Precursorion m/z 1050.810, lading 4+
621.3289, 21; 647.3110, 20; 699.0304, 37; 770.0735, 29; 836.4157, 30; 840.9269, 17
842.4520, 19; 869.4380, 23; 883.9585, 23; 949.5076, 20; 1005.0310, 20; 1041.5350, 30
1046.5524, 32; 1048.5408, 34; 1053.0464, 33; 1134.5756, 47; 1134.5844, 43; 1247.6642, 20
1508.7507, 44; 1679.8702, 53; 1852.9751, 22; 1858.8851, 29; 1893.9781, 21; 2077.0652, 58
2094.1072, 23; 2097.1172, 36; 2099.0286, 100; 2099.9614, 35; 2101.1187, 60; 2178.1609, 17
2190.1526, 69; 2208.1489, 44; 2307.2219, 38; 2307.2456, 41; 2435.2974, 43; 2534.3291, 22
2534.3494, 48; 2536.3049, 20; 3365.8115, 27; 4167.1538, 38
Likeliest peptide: IPNATNINEVKEADVASLQSIVQVGTFNIANLQYVDSPK - 0.90
Formula: C185H299N49O62; Calculated mass: 4199.1750 Da; Cleavages seen: 11 of 38; Precursor neutral mass: 4199.211 Da; Order not fixed by the main ion series: I1-A16, L18-I21, G25-T26, F27-N28, A30-N31, Q33-K39
Identified fragments:
| m/z | ion |
|---|---|
| 2190.15 | b21-H2O |
| 2077.07 | b20-H2O |
| 1679.87 | b16 |
| 2534.35 | b24 |
| 1134.58 | y10 |
| 2208.15 | b21 |
| 1508.75 | y13 |
| 2435.30 | b23 |
| 2307.22 | b22 |
| 1048.54 | b10-H2O |
| 1046.55 | precursor-NH3⁴⁺ |
| 836.42 | y7 |
| 883.96 | b17²⁺ |
| 1893.98 | y17 |
| 949.51 | y8 |
| 1247.66 | y11 |

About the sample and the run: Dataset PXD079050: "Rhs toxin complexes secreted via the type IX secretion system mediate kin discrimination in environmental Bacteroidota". Sample species: Chryseobacterium nematophagum. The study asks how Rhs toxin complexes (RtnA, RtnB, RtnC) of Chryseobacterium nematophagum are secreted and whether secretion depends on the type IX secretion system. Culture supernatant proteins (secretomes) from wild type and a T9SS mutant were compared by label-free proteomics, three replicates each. Sample details: material: culture supernatant (secreted proteins); time: overnight culture; extract: TCA precipitation. Proteolytic enzyme: trypsin. The data come from timsTOF HT.